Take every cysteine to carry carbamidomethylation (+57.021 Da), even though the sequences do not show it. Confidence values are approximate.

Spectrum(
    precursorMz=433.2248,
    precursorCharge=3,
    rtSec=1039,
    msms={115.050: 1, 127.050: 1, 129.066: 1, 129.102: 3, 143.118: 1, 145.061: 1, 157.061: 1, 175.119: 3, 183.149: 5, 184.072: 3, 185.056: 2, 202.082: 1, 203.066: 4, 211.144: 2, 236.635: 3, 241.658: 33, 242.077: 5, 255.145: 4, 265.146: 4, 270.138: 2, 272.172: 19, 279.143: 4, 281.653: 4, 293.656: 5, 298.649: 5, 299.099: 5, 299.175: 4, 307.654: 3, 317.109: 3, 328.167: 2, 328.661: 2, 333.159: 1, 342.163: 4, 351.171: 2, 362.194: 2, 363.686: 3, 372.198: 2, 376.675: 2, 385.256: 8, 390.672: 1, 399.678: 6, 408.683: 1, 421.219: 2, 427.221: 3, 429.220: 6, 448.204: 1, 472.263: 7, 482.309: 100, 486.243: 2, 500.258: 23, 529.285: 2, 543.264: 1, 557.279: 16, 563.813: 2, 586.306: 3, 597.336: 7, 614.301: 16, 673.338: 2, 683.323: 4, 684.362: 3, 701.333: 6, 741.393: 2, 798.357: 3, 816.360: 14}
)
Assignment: GRASGAGGSDPLPR
Estimated confidence: 0.99
PTMs: none
Molecular formula: C52H88N20O19
Theoretical neutral mass: 1296.6535 Da
Mass error: -0.7 ppm
Intensity explained: 87%
Cleavages seen: 10 of 13
Peak identities:
482.309 y4
241.658 y4(2+)
500.258 b6
272.172 y2
614.301 b8
557.279 b7
816.360 b10
385.256 y3
597.336 y5
472.263 a6
701.333 b9
429.220 b5
399.678 b10-18(2+)
183.149 int(PL-28)
298.649 b8-18(2+)
255.145 y2-17
683.323 b9-18
279.143 b7(2+)
342.163 b9-18(2+)
299.175 y5(2+)
203.066 int(SD)
307.654 b8(2+)
427.221 precursor-18(3+)
317.109 int(GGSD)
684.362 y6
175.119 y1
184.072 int(GGS-18)
586.306 a8
673.338 a9
211.144 int(PL)
529.285 a7
270.138 b7-18(2+)
362.194 y7-18(2+)
351.171 b9(2+)
741.393 y7
372.198 b4
185.056 int(SD-18)
115.050 int(GG)
202.082 int(GGS)
127.050 int(SG-18)
448.204 b11-18(2+)
129.066 int(GA)
145.061 int(SG)
408.683 b10(2+)

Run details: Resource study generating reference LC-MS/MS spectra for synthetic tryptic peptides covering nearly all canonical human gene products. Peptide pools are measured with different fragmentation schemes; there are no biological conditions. These are HCD spectra. Sample: chemically synthesised peptides.